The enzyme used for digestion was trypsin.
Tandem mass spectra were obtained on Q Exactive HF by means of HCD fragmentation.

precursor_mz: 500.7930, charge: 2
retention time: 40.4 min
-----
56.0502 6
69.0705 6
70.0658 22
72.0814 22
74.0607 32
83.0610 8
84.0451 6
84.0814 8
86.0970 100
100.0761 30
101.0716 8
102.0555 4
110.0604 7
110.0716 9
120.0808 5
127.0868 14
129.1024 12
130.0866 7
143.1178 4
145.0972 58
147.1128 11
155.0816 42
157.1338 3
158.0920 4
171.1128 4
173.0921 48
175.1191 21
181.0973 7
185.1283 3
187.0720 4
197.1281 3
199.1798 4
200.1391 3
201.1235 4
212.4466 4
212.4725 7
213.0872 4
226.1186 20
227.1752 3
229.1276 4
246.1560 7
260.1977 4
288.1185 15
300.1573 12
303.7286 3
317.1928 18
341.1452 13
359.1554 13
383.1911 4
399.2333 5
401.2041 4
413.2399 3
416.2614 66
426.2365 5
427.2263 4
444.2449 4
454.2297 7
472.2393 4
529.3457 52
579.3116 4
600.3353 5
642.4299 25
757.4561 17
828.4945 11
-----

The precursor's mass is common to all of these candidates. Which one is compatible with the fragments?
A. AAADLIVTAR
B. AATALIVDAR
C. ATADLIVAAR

The answer is C. Matched fragment ions of the b and y series: 2 for A, 3 for B and 11 for C.

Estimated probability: 99%
Assigned peaks:
72.0814  imm. V
74.0607  imm. T
86.0970  imm. L/I
143.1178  internal VA-CO
145.0972  a2
155.0816  b2-H2O
158.0920  y1-NH3
171.1128  internal VA
173.0921  b2
175.1191  y1
187.0720  internal AD
199.1798  internal LI-CO
226.1186  b3-H2O
227.1752  internal LI
229.1276  y2-NH3
246.1560  y2
288.1185  internal TAD
300.1573  internal ADL
317.1928  y3
341.1452  b4-H2O
359.1554  b4
399.2333  y4-NH3
401.2041  internal TADL
413.2399  internal ADLI
416.2614  y4
444.2449  a5
454.2297  b5-H2O
472.2393  b5
529.3457  y5
642.4299  y6
757.4561  y7
828.4945  y8